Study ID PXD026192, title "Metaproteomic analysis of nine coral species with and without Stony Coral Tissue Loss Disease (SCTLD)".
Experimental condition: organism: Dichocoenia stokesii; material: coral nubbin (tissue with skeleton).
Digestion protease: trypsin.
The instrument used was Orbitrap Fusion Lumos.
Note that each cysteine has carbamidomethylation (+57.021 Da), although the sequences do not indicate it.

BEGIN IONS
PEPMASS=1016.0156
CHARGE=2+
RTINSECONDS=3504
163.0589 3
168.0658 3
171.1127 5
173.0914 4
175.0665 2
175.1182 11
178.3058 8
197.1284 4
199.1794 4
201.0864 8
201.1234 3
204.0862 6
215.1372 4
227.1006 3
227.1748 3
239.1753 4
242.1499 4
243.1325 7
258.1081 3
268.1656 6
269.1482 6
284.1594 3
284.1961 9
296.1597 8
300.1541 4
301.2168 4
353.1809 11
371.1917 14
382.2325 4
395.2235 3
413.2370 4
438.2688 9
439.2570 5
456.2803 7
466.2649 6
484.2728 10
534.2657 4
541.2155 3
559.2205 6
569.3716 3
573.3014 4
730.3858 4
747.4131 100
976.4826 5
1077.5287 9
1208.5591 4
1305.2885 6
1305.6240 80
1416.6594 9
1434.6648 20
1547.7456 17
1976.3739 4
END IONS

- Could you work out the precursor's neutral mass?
  Multiplying (m/z − 1.00728) by 2 gives a neutral mass of 2030.017 Da.

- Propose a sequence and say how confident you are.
  EAIGLLEPMTNDPVNYVR
P(correct): 99%

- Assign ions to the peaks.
  * 747.4131 = y6
* 1305.6240 = y11
* 1434.6648 = y12
* 1547.7456 = y13
* 371.1917 = b4
* 353.1809 = b4-H2O
* 175.1182 = y1
* 484.2728 = b5
* 1077.5287 = y9
* 284.1961 = internal IGL
* 1416.6594 = y12-H2O
* 201.0864 = b2
* 296.1597 = b3-H2O
* 243.1325 = internal LE
* 456.2803 = a5
* 559.2205 = internal PMTND
* 466.2649 = b5-H2O
* 171.1127 = internal IG
* 976.4826 = y8
* 413.2370 = internal GLLE
* 242.1499 = internal AIG
* 730.3858 = y6-NH3
* 197.1284 = internal PV
* 1208.5591 = y10
* 573.3014 = internal PVNYV
* 173.0914 = a2
* 215.1372 = internal LE-CO
* 534.2657 = y4-NH3
* 199.1794 = internal LL-CO
* 227.1006 = internal EP
* 227.1748 = internal LL

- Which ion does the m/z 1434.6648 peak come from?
  What appears at m/z 1434.6648 is y12, namely the last 12 residues (EPMTNDPVNYVR), charge 1+.